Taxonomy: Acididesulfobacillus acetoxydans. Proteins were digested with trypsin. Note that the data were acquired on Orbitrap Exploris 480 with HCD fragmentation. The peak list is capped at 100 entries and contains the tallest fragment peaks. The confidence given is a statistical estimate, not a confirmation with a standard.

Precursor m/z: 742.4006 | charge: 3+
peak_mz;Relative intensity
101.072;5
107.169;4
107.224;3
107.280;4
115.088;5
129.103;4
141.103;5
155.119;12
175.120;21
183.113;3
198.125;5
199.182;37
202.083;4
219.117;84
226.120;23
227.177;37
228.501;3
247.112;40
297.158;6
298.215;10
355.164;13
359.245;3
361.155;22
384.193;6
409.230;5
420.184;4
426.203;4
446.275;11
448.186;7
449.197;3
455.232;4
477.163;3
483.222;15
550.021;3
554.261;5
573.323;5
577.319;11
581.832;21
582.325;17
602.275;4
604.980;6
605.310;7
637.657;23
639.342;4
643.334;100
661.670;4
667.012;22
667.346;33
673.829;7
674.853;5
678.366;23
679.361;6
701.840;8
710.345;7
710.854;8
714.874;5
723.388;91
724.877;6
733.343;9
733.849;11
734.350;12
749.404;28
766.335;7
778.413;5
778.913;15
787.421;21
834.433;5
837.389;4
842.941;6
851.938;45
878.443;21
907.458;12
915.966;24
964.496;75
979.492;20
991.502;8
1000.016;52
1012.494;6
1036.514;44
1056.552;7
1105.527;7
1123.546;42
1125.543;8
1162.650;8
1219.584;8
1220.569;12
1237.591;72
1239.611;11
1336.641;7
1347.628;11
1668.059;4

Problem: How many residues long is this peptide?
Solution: The peptide is 20 residues long.

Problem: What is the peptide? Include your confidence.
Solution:
- IIAPQEQPADQGGEILRPHR (0.99)

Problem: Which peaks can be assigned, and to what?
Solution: [(101.072, "imm Q"), (175.120, "y1"), (199.182, "a2"), (227.177, "b2"), (297.158, "internal APQ"), (298.215, "b3"), (355.164, "internal PQE"), (409.230, "y3"), (426.203, "internal APQE"), (483.222, "internal PQEQ"), (581.832, "y10^2+"), (639.342, "y11^2+"), (643.334, "y17^3+"), (667.012, "y18^3+"), (667.346, "y18^3+ iso1"), (714.874, "y13-NH3^2+"), (723.388, "y13^2+"), (778.413, "y14-H2O^2+"), (778.913, "y14-NH3^2+"), (787.421, "y14^2+"), (842.941, "y15-H2O^2+"), (851.938, "y15^2+"), (907.458, "y16-NH3^2+"), (915.966, "y16^2+"), (964.496, "y17^2+"), (991.502, "y18-NH3^2+"), (1000.016, "y18^2+"), (1056.552, "y19^2+"), (1162.650, "y10")]
Likely co-fragmented peptide: M(ox)VNSGTEATMSALR [z=2] - b2 247.112, y3 359.245, b3 361.155, y4 446.275, b4 448.186, y5 577.319, y6 678.366, y7 749.404, y8 878.443, y9 979.492, y10 1036.514, y11 1123.546, y12 1237.591